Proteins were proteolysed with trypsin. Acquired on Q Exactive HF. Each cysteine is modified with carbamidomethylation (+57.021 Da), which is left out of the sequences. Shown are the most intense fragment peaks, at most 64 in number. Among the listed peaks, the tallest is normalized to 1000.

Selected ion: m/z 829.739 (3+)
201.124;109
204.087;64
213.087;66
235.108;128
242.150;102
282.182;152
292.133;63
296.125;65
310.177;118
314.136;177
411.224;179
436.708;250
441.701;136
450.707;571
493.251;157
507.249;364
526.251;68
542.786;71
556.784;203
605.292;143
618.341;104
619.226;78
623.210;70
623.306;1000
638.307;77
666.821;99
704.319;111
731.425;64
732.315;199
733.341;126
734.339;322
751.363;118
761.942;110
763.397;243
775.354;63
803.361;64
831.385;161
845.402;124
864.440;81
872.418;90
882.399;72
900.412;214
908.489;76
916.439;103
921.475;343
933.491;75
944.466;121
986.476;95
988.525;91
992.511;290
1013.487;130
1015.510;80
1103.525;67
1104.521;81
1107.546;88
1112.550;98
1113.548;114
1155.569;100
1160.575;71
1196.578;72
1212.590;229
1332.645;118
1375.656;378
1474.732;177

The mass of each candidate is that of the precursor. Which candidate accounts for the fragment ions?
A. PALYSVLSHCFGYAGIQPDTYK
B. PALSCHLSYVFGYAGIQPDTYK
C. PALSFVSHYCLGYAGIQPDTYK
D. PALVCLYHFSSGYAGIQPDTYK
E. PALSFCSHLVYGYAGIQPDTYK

Answer: E
Matches (b and y ions) = 15 for A, 15 for B, 16 for C, 15 for D and 24 for E.

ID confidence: very strong
Peak annotations:
- 201.12: internal LS
- 213.09: internal PD
- 235.11: internal SF
- 242.15: internal IQ
- 282.18: b3+
- 296.13: internal PDT-H2O
- 310.18: y2+
- 314.14: internal PDT
- 411.22: y3+
- 441.70: b8-H2O++
- 450.71: b8++
- 507.25: b9++
- 526.25: y4+
- 556.78: b10++
- 605.29: y5-H2O+
- 623.31: y5+
- 638.31: b11++
- 666.82: b12++
- 733.34: y6-H2O+
- 734.34: y6-NH3+
- 751.36: y6+
- 864.44: y7+
- 882.40: b8-H2O+
- 900.41: b8+
- 921.48: y8+
- 986.48: y17++
- 992.51: y9+
- 1013.49: b9+
- 1103.53: y19++
- 1112.55: b10+
- 1113.55: b10+ isotope
- 1155.57: y10+
- 1212.59: y11+
- 1332.65: b12+
- 1375.66: y12+
- 1474.73: y13+